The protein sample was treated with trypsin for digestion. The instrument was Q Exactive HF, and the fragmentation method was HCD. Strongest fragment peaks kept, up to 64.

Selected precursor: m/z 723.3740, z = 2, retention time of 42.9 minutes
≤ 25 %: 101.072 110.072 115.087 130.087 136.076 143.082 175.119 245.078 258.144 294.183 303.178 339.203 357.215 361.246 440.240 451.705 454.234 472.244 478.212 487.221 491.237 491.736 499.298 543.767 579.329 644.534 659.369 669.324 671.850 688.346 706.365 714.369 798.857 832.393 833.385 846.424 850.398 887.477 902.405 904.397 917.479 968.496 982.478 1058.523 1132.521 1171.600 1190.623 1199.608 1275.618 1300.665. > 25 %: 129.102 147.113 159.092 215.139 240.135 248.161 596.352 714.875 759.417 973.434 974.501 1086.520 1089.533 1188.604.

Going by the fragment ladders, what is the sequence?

The precursor is at m/z 723.3740, its charge is 2+, and its neutral mass is 1444.733 Da.

For the y series, read from the C-terminus and start from water plus a proton (19.018):
y1 175.119: +156.101 = R
y2 303.178: +128.059 = Q
y4 499.298: +196.120 = tentatively P + V, order unknown
y5 596.352: +97.054 = P
y6 759.417: +163.065 = Y
y7 887.477: +128.060 = Q
y8 974.501: +87.024 = S
y9 1089.533: +115.032 = D
y10 1188.604: +99.071 = V
Step from the last y ion to MH+: 257.14 = tentatively E + K, or R + T, order unknown

b ladder (N-terminus first), start = proton (1.007):
b2 258.144: +257.137 = tentatively E + K, or R + T, order unknown
b3 357.215: +99.071 = V
b4 472.244: +115.029 = D
b ion 850.398: +378.154 = an unresolved gap

From these steps alone: [257.137 Da]VDSQYP[196.120 Da]QR.

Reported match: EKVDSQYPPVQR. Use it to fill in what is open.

EK weighs 257.138, for the gap of 257.137.
PV weighs 196.121, for the gap of 196.120.
Total: 1444.731 Da calculated, 1444.733 Da from the precursor.

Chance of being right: 99%
Ions assigned:
101.072: immonium Q
136.076: immonium Y
175.119: y1
240.135: b2-18
258.144: b2
294.183: internal PPV
303.178: y2
339.203: b3-18
357.215: b3
454.234: b4-18
472.244: b4
499.298: y4
579.329: y5-17
596.352: y5
669.324: b6-18
714.369: parent-18^2
714.875: parent-18^2 isotope
759.417: y6
832.393: b7-18
850.398: b7
887.477: y7
974.501: y8
1089.533: y9
1188.604: y10